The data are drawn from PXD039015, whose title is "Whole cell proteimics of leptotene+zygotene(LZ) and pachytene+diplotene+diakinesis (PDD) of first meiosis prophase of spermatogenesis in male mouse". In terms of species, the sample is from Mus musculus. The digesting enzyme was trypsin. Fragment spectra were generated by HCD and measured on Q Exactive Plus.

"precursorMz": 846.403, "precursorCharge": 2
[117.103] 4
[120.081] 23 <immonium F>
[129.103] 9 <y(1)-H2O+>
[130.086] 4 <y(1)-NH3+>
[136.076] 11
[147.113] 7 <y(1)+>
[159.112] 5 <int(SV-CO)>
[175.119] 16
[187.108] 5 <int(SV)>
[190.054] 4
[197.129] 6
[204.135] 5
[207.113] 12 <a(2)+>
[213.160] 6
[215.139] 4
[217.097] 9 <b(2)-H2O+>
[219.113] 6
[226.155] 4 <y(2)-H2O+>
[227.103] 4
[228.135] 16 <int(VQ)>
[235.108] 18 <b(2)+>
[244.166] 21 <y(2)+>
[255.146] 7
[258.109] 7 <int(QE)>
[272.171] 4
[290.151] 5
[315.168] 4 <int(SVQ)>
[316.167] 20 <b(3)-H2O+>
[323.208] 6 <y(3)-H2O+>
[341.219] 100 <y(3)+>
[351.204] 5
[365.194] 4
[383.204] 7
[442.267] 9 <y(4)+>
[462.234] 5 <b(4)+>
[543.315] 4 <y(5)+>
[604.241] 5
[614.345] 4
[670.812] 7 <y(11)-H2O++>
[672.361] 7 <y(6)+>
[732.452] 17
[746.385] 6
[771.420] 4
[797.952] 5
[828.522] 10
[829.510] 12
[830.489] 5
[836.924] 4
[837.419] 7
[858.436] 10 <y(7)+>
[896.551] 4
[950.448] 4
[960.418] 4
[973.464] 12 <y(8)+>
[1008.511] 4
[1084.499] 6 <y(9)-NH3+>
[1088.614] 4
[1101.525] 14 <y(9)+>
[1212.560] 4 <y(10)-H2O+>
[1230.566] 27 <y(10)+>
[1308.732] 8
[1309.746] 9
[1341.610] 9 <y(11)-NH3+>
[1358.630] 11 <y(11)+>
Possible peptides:
- FSVQEQDWETTPPK [confident]
Mods: none | Formula: C76H110N18O26 | Calculated mass: 1690.7839 Da | Bonds covered: 12 of 13 | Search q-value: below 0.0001 | Protein match: Ribosomal RNA small subunit methyltransferase NEP1 (Emg1, O35130) | Measured neutral mass: 1690.791 Da